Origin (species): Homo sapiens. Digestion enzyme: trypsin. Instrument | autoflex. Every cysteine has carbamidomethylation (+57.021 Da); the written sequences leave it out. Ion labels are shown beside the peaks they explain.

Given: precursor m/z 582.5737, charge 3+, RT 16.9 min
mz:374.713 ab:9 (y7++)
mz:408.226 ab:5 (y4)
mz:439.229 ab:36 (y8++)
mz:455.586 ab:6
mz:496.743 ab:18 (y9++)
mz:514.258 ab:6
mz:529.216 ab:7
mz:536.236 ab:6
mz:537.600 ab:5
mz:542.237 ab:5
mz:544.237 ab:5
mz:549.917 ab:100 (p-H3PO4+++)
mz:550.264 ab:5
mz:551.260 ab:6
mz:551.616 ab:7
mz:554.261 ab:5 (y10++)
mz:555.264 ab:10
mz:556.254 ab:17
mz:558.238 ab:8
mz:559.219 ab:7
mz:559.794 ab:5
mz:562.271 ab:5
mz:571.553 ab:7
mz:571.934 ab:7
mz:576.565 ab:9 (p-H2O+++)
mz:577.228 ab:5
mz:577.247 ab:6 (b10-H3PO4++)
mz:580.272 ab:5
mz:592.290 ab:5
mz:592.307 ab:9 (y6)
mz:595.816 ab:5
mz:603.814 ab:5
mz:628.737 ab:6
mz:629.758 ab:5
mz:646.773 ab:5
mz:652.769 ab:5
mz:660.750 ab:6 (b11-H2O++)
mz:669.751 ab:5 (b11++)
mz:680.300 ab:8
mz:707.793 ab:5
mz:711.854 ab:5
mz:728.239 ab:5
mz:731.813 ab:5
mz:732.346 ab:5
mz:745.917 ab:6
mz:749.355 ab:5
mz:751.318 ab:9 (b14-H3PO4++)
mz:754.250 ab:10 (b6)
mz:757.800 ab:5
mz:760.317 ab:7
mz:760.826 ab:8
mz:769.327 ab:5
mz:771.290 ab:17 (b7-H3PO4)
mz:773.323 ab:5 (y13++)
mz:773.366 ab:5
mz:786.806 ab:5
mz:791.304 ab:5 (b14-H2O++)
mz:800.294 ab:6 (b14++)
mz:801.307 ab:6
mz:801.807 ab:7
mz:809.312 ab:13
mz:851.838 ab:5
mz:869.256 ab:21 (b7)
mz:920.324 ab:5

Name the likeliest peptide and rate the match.
AERDS[+79.9663]DDERPSFGGK, probability 99%